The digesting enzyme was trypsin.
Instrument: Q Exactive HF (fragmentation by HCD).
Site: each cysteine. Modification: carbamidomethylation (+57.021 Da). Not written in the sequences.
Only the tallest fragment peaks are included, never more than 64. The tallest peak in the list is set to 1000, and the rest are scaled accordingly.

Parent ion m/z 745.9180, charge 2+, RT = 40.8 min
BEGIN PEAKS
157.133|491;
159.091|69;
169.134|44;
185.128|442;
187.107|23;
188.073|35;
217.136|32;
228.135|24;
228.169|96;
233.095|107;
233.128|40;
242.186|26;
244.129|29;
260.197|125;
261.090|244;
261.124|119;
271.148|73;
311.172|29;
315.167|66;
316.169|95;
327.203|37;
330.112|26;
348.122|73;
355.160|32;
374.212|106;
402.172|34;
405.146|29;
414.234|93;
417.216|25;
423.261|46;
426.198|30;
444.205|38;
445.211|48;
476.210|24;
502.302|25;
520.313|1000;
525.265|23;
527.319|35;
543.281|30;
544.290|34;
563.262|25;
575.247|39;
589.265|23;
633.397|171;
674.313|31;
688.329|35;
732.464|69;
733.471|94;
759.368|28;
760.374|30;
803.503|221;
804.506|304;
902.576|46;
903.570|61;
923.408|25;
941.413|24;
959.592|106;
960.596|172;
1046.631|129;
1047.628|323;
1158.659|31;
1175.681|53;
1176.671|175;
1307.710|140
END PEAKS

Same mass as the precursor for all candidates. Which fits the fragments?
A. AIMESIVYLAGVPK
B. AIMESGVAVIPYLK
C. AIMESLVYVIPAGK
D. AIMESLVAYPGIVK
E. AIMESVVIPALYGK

Result: B, AIMESGVAVIPYLK. The number of matched b and y ions is 6 for A, 15 for B, 6 for C, 6 for D and 6 for E.

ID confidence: almost certain
Annotation:
157.133  a2
185.128  b2
228.135  internal GVA
233.095  internal ME-CO
233.128  internal PY-CO
242.186  y2-H2O
244.129  internal SGV
260.197  y2
261.090  internal ME
261.124  internal PY
315.167  internal SGVA
316.169  b3
327.203  internal GVAV
330.112  internal MES-H2O
348.122  internal MES
405.146  internal MESG
417.216  a4
423.261  y3
445.211  b4
502.302  y4-H2O
520.313  y4
589.265  b6
633.397  y5
688.329  b7
732.464  y6
759.368  b8
803.503  y7
902.576  y8
959.592  y9
1046.631  y10